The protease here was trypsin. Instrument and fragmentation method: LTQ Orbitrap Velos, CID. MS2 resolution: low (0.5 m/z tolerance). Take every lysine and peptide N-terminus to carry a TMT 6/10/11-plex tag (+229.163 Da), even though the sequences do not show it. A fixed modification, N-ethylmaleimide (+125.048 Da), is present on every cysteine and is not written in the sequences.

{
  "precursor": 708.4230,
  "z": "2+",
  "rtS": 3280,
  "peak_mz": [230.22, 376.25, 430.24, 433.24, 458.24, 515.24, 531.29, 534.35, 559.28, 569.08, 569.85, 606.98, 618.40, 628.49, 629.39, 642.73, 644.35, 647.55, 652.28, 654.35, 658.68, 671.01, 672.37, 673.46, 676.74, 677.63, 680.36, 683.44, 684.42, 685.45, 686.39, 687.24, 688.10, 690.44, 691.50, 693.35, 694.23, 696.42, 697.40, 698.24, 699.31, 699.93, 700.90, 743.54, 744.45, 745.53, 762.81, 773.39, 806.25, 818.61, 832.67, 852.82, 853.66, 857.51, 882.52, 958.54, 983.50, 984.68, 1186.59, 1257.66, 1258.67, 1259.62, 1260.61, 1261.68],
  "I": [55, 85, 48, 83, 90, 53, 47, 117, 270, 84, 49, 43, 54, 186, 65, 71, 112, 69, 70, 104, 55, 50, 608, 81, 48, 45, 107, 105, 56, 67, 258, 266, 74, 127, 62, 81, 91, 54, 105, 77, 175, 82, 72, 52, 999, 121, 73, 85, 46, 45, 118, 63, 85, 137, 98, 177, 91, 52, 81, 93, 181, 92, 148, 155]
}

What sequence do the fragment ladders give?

The precursor's neutral mass is 1414.831 Da, given m/z 708.4230 and charge 2+.

Stepping through the y ions from the C-terminus, beginning from water plus a proton (19.018):
y1 376.25: +357.23 = K(+229.16)
y2 433.24: +56.99 = G
y3 534.35: +101.11 = T
y4 647.55: +113.20 = L/I
y5 744.45: +96.90 = P
y6 857.51: +113.06 = L/I
y7 958.54: +101.03 = T
MH+ - last y ion: 457.30 = C(+125.05) with the terminal +229.16

Reading the b ions from the N-terminus, with a proton (1.007) as the start:
b1 458.24: +457.23 = C(+125.05) with the terminal +229.16
b2 559.28: +101.04 = T
b3 672.37: +113.09 = L/I
b5 882.52: +210.15 = a mass that would fit L/I + P
b6 983.50: +100.98 = T
What remains between the final b ion and the whole peptide (MH+, less water)? 414.33 = a mass that would fit C(+125.05) + W, or G + K(+229.16)

The peptide that matches is CTLPLTGK, with a calculated mass of 1414.826 Da. Note that the steps do not separate L from I.

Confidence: high, 99%
Fragment assignments:
y1 +K 376.25
y2 +G 433.24
y3 +T 534.35
y4 +L 647.55
y5 +P 744.45
y6 +L 857.51
y7 +T 958.54
b1 +C 458.24
b2 +T 559.28
b3 +L 672.37
b5 +PL 882.52
b6 +T 983.50
b3-H2O 654.35
a1 430.24
a2 531.29
a3 644.35
parent-H2O 2+ 699.31
b3 M+1 673.46
y5 M+1 745.53
b6 M+1 984.68